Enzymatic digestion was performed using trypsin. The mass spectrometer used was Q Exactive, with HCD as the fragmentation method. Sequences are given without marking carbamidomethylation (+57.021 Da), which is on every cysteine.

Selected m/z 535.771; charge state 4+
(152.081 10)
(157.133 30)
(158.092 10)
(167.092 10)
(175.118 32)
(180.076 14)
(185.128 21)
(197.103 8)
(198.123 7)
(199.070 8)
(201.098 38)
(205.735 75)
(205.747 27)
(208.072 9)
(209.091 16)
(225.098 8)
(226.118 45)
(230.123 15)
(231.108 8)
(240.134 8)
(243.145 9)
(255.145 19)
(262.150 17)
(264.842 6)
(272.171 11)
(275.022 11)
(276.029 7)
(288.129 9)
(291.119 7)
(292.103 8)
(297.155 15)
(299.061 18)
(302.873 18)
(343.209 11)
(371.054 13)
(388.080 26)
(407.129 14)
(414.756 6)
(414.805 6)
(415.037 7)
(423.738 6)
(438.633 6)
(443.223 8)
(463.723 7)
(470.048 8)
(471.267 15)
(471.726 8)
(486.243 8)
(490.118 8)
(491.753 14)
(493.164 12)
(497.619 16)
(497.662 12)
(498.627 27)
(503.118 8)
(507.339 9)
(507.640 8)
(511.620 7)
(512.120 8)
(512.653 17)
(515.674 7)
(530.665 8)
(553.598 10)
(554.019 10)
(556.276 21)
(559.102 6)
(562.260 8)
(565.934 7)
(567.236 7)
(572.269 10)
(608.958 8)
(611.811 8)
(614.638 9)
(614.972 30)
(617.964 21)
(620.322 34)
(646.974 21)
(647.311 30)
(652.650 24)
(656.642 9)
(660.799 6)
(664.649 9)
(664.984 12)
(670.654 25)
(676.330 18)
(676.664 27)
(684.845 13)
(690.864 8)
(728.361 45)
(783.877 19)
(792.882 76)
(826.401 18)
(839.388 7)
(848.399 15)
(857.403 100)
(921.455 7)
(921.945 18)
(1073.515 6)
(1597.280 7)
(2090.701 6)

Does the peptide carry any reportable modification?
No modification to report.

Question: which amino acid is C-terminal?
That is arginine (R).

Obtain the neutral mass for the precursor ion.
Applying (m/z − 1.00728) × 4 yields 2139.055 Da.

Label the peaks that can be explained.
mz,ion
857.403,y14++
792.882,y13++
728.361,y12++
620.322,y10++
175.118,y1+
157.133,a2+
676.664,y17+++ isotope
652.650,y16+++
556.276,y9++
185.128,b2+
255.145,y2-NH3+
783.877,y13-H2O++
676.330,y17+++
826.401,y7+
297.155,QAP internal
471.267,y4+
848.399,y14-H2O++
491.753,y8++
684.845,y11++
343.209,y3+
272.171,y2+
158.092,y1-NH3+
614.638,y15+++
443.223,ANKE internal
611.811,y10-NH3++
921.455,y15++

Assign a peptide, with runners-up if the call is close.
LANKEESEKERPEEQAPR
Confidence: 99%